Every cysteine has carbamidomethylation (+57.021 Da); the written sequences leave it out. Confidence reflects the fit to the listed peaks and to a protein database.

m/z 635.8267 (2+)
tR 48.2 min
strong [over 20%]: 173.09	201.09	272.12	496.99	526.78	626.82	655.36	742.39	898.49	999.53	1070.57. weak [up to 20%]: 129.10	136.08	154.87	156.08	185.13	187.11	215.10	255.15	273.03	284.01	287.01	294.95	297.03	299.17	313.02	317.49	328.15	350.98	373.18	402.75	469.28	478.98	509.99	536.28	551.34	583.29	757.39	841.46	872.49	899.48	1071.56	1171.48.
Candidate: AEATGVSWITVH [0.99]
PTMs: none
Chemical formula: C57H87N15O18
Theoretical neutral mass: 1269.6354 Da
Intensity explained: 65%
Taxon: Homo sapiens
Order not shown by the fragments: A1-E2, I9-T10
Annotation: 156.08 = y1+ | 173.09 = a2+ | 187.11 = internal VS | 201.09 = b2+ | 255.15 = y2+ | 272.12 = b3+ | 373.18 = b4+ | 469.28 = y4+ | 526.78 = y10-H2O++ | 626.82 = prec-H2O++ | 655.36 = y5+ | 742.39 = y6+ | 841.46 = y7+ | 898.49 = y8+ | 999.53 = y9+ | 1070.57 = y10+

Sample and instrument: The analysed material came from Homo sapiens. Fragmentation: HCD.